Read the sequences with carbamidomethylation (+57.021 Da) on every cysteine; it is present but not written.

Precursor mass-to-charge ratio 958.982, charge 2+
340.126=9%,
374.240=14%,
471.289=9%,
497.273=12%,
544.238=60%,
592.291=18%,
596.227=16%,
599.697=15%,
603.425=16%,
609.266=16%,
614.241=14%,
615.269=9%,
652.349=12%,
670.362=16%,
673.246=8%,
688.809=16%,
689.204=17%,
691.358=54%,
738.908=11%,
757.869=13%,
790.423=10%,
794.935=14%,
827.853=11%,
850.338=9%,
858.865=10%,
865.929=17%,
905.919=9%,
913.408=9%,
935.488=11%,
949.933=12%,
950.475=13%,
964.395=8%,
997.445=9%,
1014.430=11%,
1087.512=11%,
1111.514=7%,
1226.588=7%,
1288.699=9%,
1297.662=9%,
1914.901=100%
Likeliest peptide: LSNNDSGPQTIVVTEGASK - 0.90
Modified residues: none | Molecular formula: C79H133N23O32 | Theoretical neutral mass: 1915.9487 Da | Protein: Uncharacterized protein (BruAb1_1321, Q57CH9)
Fragment assignments:
b5	544.238
y6	592.291
b6-NH3	614.241
y7	691.358
y8	790.423
b9	913.408
parent-NH3^2	950.475
b10	1014.430
b12	1226.588

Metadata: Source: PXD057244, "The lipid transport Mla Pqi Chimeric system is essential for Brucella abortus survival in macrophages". Sample origin: Brucella abortus. Experimental condition: material: cell lysate; extract: Strep-tag affinity pull-down of MpcA (MagStrep XT beads). For digestion, trypsin was used. These spectra were measured on timsTOF Pro.